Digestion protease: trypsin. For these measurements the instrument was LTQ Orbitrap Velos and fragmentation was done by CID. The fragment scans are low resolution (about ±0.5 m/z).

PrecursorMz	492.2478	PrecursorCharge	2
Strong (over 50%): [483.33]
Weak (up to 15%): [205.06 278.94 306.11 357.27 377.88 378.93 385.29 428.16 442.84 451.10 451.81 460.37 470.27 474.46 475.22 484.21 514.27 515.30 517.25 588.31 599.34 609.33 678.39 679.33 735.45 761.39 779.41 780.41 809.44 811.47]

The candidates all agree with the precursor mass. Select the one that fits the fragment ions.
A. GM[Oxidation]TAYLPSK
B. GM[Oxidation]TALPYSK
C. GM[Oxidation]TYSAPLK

Option C: GM[Oxidation]TYSAPLK. Count the b and y ions that match: 4 for A, 4 for B and 7 for C.

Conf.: very high, 99%
Identified fragments: 205.06 -> b2, 306.11 -> b3, 357.27 -> y3, 428.16 -> y4, 451.10 -> b4-H2O, 483.33 -> p-H2O^2, 515.30 -> y5, 599.34 -> a6, 609.33 -> b6-H2O, 678.39 -> y6, 679.33 -> y6 isotope, 761.39 -> y7-H2O, 779.41 -> y7, 780.41 -> y7 isotope